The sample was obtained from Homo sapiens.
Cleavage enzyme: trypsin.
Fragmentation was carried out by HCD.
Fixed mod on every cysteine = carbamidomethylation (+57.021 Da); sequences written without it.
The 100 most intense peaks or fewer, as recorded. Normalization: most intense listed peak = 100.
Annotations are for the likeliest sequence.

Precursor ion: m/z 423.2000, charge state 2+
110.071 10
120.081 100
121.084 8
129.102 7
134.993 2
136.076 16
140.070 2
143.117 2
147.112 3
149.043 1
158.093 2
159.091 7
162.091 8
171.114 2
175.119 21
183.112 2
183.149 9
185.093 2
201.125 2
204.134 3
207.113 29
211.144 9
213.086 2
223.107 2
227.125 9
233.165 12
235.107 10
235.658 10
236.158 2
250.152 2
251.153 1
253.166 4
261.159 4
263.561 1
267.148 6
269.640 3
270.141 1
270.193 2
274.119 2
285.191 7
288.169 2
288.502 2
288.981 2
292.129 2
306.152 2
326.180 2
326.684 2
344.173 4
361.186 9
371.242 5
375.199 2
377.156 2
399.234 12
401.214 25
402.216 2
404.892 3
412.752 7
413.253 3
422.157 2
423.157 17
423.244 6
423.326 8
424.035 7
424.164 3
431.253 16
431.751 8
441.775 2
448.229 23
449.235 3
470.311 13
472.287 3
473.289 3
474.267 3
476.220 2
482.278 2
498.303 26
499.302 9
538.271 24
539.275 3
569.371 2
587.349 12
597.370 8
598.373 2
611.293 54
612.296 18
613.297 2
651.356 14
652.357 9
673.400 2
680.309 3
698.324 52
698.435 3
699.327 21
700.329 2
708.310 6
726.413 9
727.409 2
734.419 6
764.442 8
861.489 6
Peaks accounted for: 120.081 -> F immonium; 121.084 -> F immonium isotope; 136.076 -> Y immonium; 158.093 -> y1-NH3+; 159.091 -> W immonium; 175.119 -> y1+; 207.113 -> a2+; 235.107 -> b2+; 274.119 -> internal SW; 306.152 -> y4++; 344.173 -> y2-NH3+; 448.229 -> y3+; 449.235 -> y3+ isotope; 611.293 -> y4+; 612.296 -> y4+ isotope; 613.297 -> y4+ 2nd isotope; 680.309 -> y5-H2O+; 698.324 -> y5+; 699.327 -> y5+ isotope; 700.329 -> y5+ 2nd isotope
Possible sequences: {"FSYSWR": "80%", "anything else": "20%"}
Measured neutral mass: 844.385 Da